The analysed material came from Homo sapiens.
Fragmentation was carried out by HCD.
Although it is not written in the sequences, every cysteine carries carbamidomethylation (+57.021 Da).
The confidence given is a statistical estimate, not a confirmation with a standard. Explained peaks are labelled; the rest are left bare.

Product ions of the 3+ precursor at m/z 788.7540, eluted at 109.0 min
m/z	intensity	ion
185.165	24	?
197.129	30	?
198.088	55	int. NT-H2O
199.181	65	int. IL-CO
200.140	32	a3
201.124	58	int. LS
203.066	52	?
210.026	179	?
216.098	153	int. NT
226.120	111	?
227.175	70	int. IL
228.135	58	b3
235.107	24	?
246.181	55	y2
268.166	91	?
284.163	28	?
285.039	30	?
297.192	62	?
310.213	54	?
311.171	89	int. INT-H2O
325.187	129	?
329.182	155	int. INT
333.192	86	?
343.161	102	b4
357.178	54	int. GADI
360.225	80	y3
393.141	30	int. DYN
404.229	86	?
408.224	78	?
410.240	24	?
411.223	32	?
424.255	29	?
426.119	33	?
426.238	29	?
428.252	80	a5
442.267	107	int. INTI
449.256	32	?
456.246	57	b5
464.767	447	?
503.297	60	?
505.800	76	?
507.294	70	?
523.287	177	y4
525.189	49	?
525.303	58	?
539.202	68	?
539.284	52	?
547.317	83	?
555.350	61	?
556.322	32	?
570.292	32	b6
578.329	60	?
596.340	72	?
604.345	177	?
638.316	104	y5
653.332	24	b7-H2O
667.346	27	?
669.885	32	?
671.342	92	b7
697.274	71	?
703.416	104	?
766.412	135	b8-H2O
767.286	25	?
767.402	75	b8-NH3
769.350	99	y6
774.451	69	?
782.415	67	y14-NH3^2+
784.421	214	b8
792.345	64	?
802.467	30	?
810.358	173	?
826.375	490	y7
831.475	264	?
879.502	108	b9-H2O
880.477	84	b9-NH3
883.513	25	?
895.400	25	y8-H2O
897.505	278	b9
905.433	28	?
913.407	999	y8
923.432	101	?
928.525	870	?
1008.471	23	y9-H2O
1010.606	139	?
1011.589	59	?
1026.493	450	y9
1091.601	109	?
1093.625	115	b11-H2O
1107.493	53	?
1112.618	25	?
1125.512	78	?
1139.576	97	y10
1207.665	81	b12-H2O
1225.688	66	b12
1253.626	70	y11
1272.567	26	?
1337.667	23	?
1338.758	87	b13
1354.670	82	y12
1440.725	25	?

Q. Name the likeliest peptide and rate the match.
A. VGADINTILITNLLSGMDYNVK, probability 0.99

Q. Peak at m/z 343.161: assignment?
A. Ion b4 is the peak at m/z 343.161: the first 4 residues (VGAD), charge 1+.

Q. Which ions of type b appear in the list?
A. b3, b4, b5, b6, b7, b8, b9, b12 and b13.

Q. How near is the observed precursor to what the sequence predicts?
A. By calculation the m/z is 788.7542, which means an error of -0.2 ppm.

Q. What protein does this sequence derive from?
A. Collagen alpha-1(XIV) chain (COL14A1, Q05707), residues 877 to 898.